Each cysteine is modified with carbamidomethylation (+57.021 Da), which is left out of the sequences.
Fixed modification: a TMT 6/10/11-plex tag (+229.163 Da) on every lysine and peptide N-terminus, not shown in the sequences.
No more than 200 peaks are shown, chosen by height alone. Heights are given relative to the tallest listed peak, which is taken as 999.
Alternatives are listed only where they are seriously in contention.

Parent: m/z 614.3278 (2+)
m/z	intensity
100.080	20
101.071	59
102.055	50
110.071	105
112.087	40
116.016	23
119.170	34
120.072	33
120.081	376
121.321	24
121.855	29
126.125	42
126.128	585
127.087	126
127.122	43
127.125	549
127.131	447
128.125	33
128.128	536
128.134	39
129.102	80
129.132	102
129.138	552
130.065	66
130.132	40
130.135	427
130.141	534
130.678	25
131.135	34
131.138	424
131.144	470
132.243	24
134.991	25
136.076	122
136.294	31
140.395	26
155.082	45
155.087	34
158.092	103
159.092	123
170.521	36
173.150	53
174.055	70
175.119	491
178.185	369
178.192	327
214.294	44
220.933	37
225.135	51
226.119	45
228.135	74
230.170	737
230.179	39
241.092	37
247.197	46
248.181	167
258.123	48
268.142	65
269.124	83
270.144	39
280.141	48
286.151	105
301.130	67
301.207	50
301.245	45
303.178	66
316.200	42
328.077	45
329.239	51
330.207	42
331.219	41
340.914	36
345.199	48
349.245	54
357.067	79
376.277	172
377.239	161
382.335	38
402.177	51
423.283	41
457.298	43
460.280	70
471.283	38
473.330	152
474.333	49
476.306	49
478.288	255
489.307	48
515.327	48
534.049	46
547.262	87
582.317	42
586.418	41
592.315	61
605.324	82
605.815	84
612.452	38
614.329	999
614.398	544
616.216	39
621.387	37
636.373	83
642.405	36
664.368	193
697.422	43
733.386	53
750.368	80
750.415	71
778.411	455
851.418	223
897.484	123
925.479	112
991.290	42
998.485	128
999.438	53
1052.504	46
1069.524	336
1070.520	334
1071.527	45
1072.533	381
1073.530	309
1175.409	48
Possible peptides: {"FTWNFQR": "high"}
Mods: only the fixed ones
Precursor error: +0.9 ppm
Intensity explained: 61%
From protein: Piezo-type mechanosensitive ion channel component 1 (PIEZO1, Q92508)
Organism: Homo sapiens
Peaks accounted for: imm(Q) at 101.071; imm(R-NH3) at 112.087; imm(F) at 120.081; tag reporter at 126.125; tag reporter at 126.128; tag reporter at 127.122; tag reporter at 127.125; tag reporter at 127.131; tag reporter at 128.125; tag reporter at 128.128; tag reporter at 128.134; tag reporter at 129.132; tag reporter at 129.138; tag reporter at 130.132; tag reporter at 130.135; tag reporter at 130.141; tag reporter at 131.135; tag reporter at 131.138; tag reporter at 131.144; y1-NH3 at 158.092; imm(W) at 159.092; y1 at 175.119; whole tag at 230.170; y2-NH3 at 286.151; y2 at 303.178; a1 at 349.245; b1 at 377.239; TWN internal at 402.177; b2-H2O at 460.280; b2 at 478.288; y4-NH3 at 547.262; precursor-H2O²⁺ at 605.324; precursor-NH3²⁺ at 605.815; precursor²⁺ at 614.329; a3 at 636.373; b3 at 664.368; y5 at 750.368; a4 at 750.415; b4 at 778.411; y6 at 851.418; a5 at 897.484; b5 at 925.479

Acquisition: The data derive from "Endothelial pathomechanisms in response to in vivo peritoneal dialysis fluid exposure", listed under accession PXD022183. Sample species: Homo sapiens. The sample was digested using trypsin. Spectra from Q Exactive, fragmentation method HCD.